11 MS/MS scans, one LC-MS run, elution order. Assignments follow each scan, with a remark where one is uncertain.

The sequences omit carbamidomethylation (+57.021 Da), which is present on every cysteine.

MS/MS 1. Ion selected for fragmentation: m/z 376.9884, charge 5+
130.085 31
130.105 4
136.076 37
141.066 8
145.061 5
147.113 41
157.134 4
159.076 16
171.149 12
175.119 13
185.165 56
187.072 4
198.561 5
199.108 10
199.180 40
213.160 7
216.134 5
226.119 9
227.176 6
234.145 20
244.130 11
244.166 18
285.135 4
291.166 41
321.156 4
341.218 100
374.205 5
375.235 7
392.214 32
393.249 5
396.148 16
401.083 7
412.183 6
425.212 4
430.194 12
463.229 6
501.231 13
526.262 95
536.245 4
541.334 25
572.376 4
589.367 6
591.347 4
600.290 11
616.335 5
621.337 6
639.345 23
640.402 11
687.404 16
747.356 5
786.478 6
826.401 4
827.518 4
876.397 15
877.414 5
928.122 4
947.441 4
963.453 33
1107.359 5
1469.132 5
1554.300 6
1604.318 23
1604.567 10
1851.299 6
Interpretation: ADDKAPEVHHFEITGSK - 99%
Chemical formula: C82H125N23O28; Precursor error: -0.4 ppm; Bond coverage: 9 of 16
Labelled peaks: {"147.11": "y1", "234.15": "y2", "291.17": "y3", "392.21": "y4", "187.07": "b2", "430.19": "b4", "501.23": "b5", "826.40": "b8", "963.45": "b9", "130.09": "y1-NH3", "216.13": "y2-H2O", "374.21": "y4-H2O", "616.34": "y6-H2O", "412.18": "b4-H2O", "159.08": "a2", "463.23": "internal-PEVH", "600.29": "internal-PEVHH", "747.36": "internal-PEVHHF"}

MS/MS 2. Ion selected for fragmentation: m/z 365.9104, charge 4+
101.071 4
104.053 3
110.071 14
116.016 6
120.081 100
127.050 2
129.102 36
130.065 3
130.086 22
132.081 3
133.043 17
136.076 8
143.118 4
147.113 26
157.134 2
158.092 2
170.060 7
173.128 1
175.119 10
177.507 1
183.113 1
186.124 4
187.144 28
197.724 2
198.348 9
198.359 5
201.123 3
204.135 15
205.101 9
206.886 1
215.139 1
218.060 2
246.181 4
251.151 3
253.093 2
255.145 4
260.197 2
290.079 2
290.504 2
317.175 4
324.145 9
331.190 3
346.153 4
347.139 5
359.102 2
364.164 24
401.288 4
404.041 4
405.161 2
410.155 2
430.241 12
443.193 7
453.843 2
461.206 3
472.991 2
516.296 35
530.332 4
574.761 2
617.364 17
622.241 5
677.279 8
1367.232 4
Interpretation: HWHSECFLCGK - 99%
Chemical formula: C64H89N19O17S2; Precursor error: -0.0 ppm; Bond coverage: 6 of 10
Labelled peaks: {"147.11": "y1", "204.14": "y2", "364.16": "y3", "324.15": "b2", "461.21": "b3", "677.28": "b5", "129.10": "y1-H2O", "130.09": "y1-NH3", "186.12": "y2-H2O", "346.15": "y3-H2O", "347.14": "y3-NH3", "443.19": "b3-H2O", "410.16": "b6-H2O^2", "218.06": "internal-CG", "290.08": "internal-EC", "110.07": "immonium H", "120.08": "immonium F", "133.04": "immonium C(cam)"}

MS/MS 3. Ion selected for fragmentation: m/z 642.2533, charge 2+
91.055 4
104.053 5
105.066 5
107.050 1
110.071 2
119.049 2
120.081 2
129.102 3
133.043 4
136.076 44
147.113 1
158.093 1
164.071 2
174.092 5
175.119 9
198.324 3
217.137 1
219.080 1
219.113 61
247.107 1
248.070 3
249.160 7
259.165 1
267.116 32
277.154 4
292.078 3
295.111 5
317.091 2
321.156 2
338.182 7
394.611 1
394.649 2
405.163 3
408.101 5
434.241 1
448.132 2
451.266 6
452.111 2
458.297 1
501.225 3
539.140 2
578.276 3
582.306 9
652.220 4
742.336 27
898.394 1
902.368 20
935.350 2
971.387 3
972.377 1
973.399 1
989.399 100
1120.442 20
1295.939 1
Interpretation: YMSCCMLYR - 99%
Chemical formula: C53H82N14O15S4; Precursor error: -3.6 ppm; Bond coverage: 8 of 8; Taxon: Schistosoma mansoni
Labelled peaks: {"175.12": "y1", "338.18": "y2", "451.27": "y3", "582.31": "y4", "742.34": "y5", "902.37": "y6", "989.40": "y7", "1120.44": "y8", "295.11": "b2", "158.09": "y1-NH3", "321.16": "y2-NH3", "434.24": "y3-NH3", "971.39": "y7-H2O", "972.38": "y7-NH3", "267.12": "a2", "219.08": "internal-MS", "248.07": "internal-SC", "249.16": "internal-LY-CO", "277.15": "internal-LY", "292.08": "internal-CM", "405.16": "internal-CML", "408.10": "internal-SCC", "452.11": "internal-CCM", "539.14": "internal-MSCC", "104.05": "immonium M", "133.04": "immonium C(cam)", "136.08": "immonium Y"}

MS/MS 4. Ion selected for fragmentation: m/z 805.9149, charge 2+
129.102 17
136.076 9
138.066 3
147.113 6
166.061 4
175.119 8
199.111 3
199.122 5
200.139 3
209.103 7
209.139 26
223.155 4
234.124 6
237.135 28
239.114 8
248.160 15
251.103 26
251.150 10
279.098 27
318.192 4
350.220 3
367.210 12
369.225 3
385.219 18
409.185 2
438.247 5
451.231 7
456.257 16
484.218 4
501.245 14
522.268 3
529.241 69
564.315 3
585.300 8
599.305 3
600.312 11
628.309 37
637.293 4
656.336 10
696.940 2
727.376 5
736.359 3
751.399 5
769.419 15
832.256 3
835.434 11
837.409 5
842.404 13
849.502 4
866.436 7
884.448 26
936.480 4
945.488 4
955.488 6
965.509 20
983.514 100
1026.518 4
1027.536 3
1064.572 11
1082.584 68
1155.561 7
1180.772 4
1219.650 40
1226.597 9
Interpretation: DYIHVVDLAEAHTK - 99%
Chemical formula: C72H111N19O23; Precursor error: +3.2 ppm; Bond coverage: 12 of 13; Taxon: Schistosoma mansoni
Labelled peaks: {"147.11": "y1", "248.16": "y2", "385.22": "y3", "456.26": "y4", "585.30": "y5", "656.34": "y6", "769.42": "y7", "884.45": "y8", "983.51": "y9", "1082.58": "y10", "1219.65": "y11", "279.10": "b2", "529.24": "b4", "628.31": "b5", "727.38": "b6", "842.40": "b7", "955.49": "b8", "1026.52": "b9", "1155.56": "b10", "1226.60": "b11", "129.10": "y1-H2O", "367.21": "y3-H2O", "438.25": "y4-H2O", "866.44": "y8-H2O", "965.51": "y9-H2O", "1064.57": "y10-H2O", "251.10": "a2", "501.25": "a4", "600.31": "a5", "209.10": "internal-AH", "209.14": "internal-HV-CO", "223.16": "internal-IH-CO", "237.14": "internal-HV", "239.11": "internal-HT", "251.15": "internal-IH", "350.22": "internal-IHV", "409.19": "internal-AEAH", "451.23": "internal-HVVD", "136.08": "immonium Y"}

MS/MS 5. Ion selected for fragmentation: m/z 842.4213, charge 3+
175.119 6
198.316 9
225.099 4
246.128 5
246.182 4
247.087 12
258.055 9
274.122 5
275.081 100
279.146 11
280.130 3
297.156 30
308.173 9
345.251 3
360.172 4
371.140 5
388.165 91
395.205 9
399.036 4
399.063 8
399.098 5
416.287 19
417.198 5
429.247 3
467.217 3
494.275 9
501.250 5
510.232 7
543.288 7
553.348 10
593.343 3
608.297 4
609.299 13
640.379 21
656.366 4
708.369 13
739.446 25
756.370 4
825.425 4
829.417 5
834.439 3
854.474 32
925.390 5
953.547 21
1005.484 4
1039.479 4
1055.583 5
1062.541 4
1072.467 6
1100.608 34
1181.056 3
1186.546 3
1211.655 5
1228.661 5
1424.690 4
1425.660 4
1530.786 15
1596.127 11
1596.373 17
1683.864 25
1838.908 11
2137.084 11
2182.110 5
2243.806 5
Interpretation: NCIIWGNHSNTQFVDVSHAVVK - 90%
Chemical formula: C111H169N33O33S; Precursor error: +5.5 ppm; Bond coverage: 16 of 21; Taxon: Schistosoma mansoni
Labelled peaks: {"246.18": "y2", "345.25": "y3", "416.29": "y4", "553.35": "y5", "640.38": "y6", "739.45": "y7", "854.47": "y8", "953.55": "y9", "1100.61": "y10", "1228.66": "y11", "1530.79": "y14", "834.44": "y15^2", "1838.91": "y17", "275.08": "b2", "388.17": "b3", "501.25": "b4", "1211.66": "y11-NH3", "656.37": "y12-H2O^2", "825.43": "y15-H2O^2", "258.06": "b2-NH3", "371.14": "b3-NH3", "1181.06": "b21-H2O^2", "247.09": "a2", "360.17": "a3", "225.10": "internal-HS", "246.13": "internal-CI-CO", "274.12": "internal-CI", "308.17": "internal-HAV", "395.21": "internal-VSHA"}

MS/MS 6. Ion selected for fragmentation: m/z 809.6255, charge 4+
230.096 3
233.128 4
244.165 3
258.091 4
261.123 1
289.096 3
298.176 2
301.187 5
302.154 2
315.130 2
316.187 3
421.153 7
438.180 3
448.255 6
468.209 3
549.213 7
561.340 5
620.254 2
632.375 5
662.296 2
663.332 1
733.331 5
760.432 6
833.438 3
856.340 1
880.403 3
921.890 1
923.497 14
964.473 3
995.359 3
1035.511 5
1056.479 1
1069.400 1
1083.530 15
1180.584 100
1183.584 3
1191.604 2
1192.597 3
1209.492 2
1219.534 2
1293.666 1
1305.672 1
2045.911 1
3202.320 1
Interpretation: TLTAGSHCEHDGKPYCQIPCYQALFGPK - 90%
Chemical formula: C141H211N39O43S3; Precursor error: +1.4 ppm; Bond coverage: 12 of 27
Labelled peaks: {"244.17": "y2", "301.19": "y3", "448.26": "y4", "561.34": "y5", "632.38": "y6", "760.43": "y7", "923.50": "y8", "1083.53": "y9", "1180.58": "y10", "1293.67": "y11", "316.19": "b3", "1209.49": "b11", "298.18": "b3-H2O", "230.10": "internal-PC-CO", "233.13": "internal-PY-CO", "258.09": "internal-PC", "261.12": "internal-PY", "289.10": "internal-CQ", "421.15": "internal-PYC", "549.21": "internal-PYCQ", "620.25": "internal-PCYQA", "662.30": "internal-PYCQI", "733.33": "internal-PCYQAL"}
Probable co-eluting peptide: QADIGVAMGIAGSDVSK, 2+, precursor 809.91. Ions: b3 315.13, y7 663.33, y9 833.44, y10 964.47, y11 1035.51, y13 1191.60

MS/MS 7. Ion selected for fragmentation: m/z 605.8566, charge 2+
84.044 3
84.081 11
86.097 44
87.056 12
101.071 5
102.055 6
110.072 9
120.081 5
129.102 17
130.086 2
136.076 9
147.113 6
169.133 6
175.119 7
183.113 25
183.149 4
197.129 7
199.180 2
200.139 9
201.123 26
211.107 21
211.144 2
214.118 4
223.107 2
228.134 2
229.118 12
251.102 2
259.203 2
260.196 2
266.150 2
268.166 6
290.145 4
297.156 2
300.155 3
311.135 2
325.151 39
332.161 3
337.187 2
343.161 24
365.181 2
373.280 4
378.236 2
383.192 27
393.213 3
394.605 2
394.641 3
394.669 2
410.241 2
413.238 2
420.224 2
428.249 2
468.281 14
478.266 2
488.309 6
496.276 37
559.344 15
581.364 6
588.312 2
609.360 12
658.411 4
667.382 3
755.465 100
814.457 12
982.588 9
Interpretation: EVNIPVADLIK - 99%
Chemical formula: C55H95N13O17; Precursor error: +1.5 ppm; Bond coverage: 9 of 10; Taxon: Schistosoma mansoni
Labelled peaks: {"147.11": "y1", "260.20": "y2", "373.28": "y3", "488.31": "y4", "559.34": "y5", "658.41": "y6", "755.47": "y7", "378.24": "y7^2", "982.59": "y9", "229.12": "b2", "343.16": "b3", "129.10": "y1-H2O", "130.09": "y1-NH3", "211.11": "b2-H2O", "325.15": "b3-H2O", "102.06": "a1", "201.12": "a2", "169.13": "internal-PV-CO", "183.15": "internal-IP-CO", "197.13": "internal-PV", "200.14": "internal-NI-CO", "211.14": "internal-IP", "214.12": "internal-VN", "228.13": "internal-NI", "268.17": "internal-PVA", "300.16": "internal-ADL", "383.19": "internal-PVAD", "413.24": "internal-ADLI", "496.28": "internal-PVADL", "609.36": "internal-PVADLI", "84.04": "immonium E-H2O", "84.08": "immonium K-NH3", "86.10": "immonium L/I", "87.06": "immonium N"}

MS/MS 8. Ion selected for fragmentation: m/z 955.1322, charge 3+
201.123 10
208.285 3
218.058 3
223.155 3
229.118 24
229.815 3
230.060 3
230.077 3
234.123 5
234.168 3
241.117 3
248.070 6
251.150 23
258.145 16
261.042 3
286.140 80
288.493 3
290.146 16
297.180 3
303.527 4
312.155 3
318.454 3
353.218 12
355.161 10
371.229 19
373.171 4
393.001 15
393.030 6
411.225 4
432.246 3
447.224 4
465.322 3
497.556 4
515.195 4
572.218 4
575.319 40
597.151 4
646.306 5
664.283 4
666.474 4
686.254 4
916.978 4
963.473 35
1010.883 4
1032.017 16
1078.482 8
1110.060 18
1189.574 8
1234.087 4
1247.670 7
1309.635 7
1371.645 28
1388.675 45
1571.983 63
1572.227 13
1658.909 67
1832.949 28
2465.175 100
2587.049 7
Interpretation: IDGLSCGVNDAIFIPGRDSIVTGSEDR - 90%
Chemical formula: C120H195N35O44S; Precursor error: -2.4 ppm; Bond coverage: 9 of 26; Taxon: Schistosoma mansoni
Labelled peaks: {"290.15": "y2", "664.28": "y6", "963.47": "y9", "1388.68": "y13", "1832.95": "y17", "916.98": "y17^2", "1189.57": "y22^2", "2465.18": "y23", "229.12": "b2", "286.14": "b3", "1371.65": "y13-NH3", "1309.64": "y25-NH3^2", "201.12": "a2", "258.15": "a3", "218.06": "internal-CG", "230.06": "internal-SC-H2O", "230.08": "internal-ND", "248.07": "internal-SC", "371.23": "internal-IVTG", "373.17": "internal-DGLS", "447.22": "internal-DAIF"}

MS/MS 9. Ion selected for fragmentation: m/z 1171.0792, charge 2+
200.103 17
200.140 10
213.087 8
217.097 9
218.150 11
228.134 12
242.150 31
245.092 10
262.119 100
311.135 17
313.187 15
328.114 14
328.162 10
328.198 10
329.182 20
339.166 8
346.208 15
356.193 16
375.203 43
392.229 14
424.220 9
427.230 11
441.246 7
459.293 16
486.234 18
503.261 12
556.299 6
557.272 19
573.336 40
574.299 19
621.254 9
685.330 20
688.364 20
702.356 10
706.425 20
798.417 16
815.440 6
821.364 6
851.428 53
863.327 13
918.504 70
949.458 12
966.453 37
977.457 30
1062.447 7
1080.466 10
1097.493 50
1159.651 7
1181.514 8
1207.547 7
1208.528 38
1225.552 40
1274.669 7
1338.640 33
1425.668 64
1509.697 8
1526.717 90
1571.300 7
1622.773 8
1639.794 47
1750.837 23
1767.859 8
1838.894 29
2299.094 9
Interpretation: FNLQAQLTSLQMDYDNLQAK - 99%
Chemical formula: C102H161N27O34S; Precursor error: +0.8 ppm; Bond coverage: 17 of 19
Labelled peaks: {"218.15": "y2", "346.21": "y3", "459.29": "y4", "573.34": "y5", "688.36": "y6", "851.43": "y7", "966.45": "y8", "1097.49": "y9", "1225.55": "y10", "1338.64": "y11", "1425.67": "y12", "1526.72": "y13", "1639.79": "y14", "1767.86": "y15", "1838.89": "y16", "262.12": "b2", "375.20": "b3", "503.26": "b4", "574.30": "b5", "702.36": "b6", "815.44": "b7", "200.14": "y2-H2O", "328.20": "y3-H2O", "329.18": "y3-NH3", "1080.47": "y9-NH3", "1207.55": "y10-H2O", "1208.53": "y10-NH3", "1509.70": "y13-NH3", "1622.77": "y14-NH3", "245.09": "b2-NH3", "486.23": "b4-NH3", "557.27": "b5-NH3", "685.33": "b6-NH3", "798.42": "b7-NH3", "200.10": "internal-QA", "228.13": "internal-NL", "242.15": "internal-LQ", "313.19": "internal-LQA", "328.16": "internal-QAQ", "356.19": "internal-NLQ", "427.23": "internal-NLQA", "441.25": "internal-LQAQ"}

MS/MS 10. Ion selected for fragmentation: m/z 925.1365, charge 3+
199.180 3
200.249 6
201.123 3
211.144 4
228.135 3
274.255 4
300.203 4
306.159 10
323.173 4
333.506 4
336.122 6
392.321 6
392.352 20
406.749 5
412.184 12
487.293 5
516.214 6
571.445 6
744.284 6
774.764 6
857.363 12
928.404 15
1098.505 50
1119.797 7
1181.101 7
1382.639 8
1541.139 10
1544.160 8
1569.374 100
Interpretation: AGTEAPIVIQNTPVGNLGLAICYDMR - 60%
Labelled peaks: {"306.16": "y2", "744.28": "y5", "857.36": "y6", "928.40": "y7", "1098.51": "y9", "1382.64": "y12", "412.18": "b5-H2O"}

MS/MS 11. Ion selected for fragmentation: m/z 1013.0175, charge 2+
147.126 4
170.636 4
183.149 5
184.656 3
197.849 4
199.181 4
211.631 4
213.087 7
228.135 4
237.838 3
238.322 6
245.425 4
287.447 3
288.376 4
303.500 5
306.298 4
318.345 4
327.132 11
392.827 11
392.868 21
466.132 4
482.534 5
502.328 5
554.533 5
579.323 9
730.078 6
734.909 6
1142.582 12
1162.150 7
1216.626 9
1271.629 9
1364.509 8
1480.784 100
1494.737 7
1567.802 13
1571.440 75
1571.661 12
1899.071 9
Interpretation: ETNLSPIQSTLFDFSGIR - 60%
Labelled peaks: {"579.32": "y5", "1142.58": "y10", "1480.78": "y13", "1567.80": "y14", "213.09": "b2-H2O", "327.13": "b3-H2O"}

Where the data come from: This sample is of Schistosoma mansoni origin. Experimental condition: material: esophageal fragment; time: adult, 45 days after mouse infection. Protease used: trypsin.